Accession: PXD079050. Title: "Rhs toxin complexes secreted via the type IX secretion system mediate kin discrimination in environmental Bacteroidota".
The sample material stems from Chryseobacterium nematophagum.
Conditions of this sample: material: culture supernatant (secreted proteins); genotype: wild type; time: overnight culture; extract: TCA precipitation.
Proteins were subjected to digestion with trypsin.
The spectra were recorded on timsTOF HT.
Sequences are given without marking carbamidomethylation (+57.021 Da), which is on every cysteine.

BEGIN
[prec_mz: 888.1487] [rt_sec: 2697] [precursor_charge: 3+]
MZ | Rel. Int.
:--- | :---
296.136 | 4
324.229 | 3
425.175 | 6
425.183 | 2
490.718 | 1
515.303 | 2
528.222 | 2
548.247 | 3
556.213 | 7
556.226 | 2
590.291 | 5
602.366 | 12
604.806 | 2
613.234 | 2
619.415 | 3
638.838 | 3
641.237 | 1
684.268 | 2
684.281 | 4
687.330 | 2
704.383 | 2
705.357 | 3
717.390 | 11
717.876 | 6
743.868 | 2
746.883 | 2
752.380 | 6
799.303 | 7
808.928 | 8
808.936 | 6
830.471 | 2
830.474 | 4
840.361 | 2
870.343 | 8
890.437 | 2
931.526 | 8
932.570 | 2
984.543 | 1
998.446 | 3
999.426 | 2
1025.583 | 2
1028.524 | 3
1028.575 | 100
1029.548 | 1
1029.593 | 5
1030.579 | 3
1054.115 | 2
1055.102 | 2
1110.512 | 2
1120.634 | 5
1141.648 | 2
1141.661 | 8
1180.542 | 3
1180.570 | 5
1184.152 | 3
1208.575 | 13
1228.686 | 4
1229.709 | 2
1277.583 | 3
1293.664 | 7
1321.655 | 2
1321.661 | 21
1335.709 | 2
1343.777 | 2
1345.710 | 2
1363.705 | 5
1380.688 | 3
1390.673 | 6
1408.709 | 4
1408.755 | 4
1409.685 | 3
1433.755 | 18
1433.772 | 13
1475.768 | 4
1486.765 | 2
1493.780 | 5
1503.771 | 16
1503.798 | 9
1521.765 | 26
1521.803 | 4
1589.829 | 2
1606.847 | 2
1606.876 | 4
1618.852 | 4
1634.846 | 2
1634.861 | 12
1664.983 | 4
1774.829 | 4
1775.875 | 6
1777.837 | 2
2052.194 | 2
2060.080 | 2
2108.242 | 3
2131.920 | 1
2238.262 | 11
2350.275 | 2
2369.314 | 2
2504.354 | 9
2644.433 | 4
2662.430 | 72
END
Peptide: SAHEMGADAKPIIISIPTLN[+0.9840]GKIER
Match confidence: confident
Mods: deamidation on N20
Molecular formula: C116H196N32O37S
Taxon: Chryseobacterium nematophagum
Neutral mass: 2661.424 Da
Fragment assignments:
y5	602.366
y6	717.390
y7	830.474
y8	931.526
y9	1028.575
y10	1141.661
y11	1228.686
y15	1664.983
y17++	932.570
y19++	1025.583
y20++	1054.115
y21	2238.262
y22++	1184.152
y23	2504.354
b3	296.136
b4	425.175
b5	556.213
b6	613.234
b7	684.281
b8	799.303
b9	870.343
b10	998.446
b11++	548.247
b12	1208.575
b13	1321.655
b14++	717.876
b15	1521.765
b16	1634.861
y22-NH3	2350.275
b10-H2O++	490.718
b15-H2O	1503.771
b15-H2O++	752.380
b16-H2O++	808.928
a5	528.222
a13	1293.664
a15	1493.780
p	2662.430
PII internal	324.229